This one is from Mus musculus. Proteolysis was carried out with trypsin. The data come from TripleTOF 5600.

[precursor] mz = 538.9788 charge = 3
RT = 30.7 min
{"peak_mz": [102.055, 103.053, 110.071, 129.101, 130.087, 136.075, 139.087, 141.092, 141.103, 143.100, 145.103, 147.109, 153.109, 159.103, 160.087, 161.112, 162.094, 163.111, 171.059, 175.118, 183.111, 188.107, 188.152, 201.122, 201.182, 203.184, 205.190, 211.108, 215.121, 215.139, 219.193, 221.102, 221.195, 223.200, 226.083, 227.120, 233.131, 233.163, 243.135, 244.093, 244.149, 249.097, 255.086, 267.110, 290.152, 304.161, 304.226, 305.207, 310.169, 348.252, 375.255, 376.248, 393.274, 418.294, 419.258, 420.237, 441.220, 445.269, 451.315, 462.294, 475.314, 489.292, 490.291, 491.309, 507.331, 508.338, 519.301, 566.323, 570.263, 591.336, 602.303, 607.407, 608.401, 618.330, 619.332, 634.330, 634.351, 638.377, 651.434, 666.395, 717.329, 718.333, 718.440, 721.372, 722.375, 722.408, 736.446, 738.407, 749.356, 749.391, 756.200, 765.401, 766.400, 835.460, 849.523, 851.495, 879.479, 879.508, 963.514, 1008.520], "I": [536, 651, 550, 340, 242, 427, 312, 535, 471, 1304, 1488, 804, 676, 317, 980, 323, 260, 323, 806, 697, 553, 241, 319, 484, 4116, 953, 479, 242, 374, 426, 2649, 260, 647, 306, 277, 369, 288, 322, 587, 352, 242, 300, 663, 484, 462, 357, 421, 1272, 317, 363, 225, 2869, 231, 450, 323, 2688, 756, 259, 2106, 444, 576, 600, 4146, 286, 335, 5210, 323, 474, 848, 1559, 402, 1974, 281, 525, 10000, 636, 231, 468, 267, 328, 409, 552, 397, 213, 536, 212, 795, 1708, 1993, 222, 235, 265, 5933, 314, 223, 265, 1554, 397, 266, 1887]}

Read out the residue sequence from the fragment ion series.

The 3+ precursor at m/z 538.9788 corresponds to a neutral mass of 1613.915 Da.

The y series goes from the C-terminus, and its starting value is water plus a proton (19.018):
y1 451.315: +432.297 = K(+304.21)
y2 508.338: +57.023 = G
y3 607.407: +99.069 = V
y4 736.446: +129.039 = E
y5 849.523: +113.077 = L/I
Step from the final y ion to the whole peptide (MH+): 765.40 = an unassigned stretch

b series, N-terminal end first, starting from the mass of a proton (1.007):
b1 376.248: +375.241 = A with the terminal +304.21
b2 490.291: +114.043 = N
b3 619.332: +129.041 = E
b4 766.400: +147.068 = F
b5 879.479: +113.079 = L/I
b6 1008.520: +129.041 = E
The last b ion falls 588.39 short of MH+ minus water, which corresponds to a gap, perhaps K(+304.21) + R

Answer: the peptide is (+304.21)-ANEFLEVGK(+304.21), with calculated mass 1613.924 Da. Telling L from I takes more than these masses.

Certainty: 0.99
Annotated peaks:
102.055	immonium E
215.139	internal-LE-CO
226.083	internal-NE-H2O
243.135	internal-LE
244.093	internal-NE
348.252	a1
376.248	b1
451.315	y1
462.294	a2
490.291	b2
491.309	y2-NH3
508.338	y2
591.336	a3
602.303	b3-NH3
607.407	y3
619.332	b3
718.440	y4-H2O
736.446	y4
738.407	a4
766.400	b4
849.523	y5
879.479	b5
1008.520	b6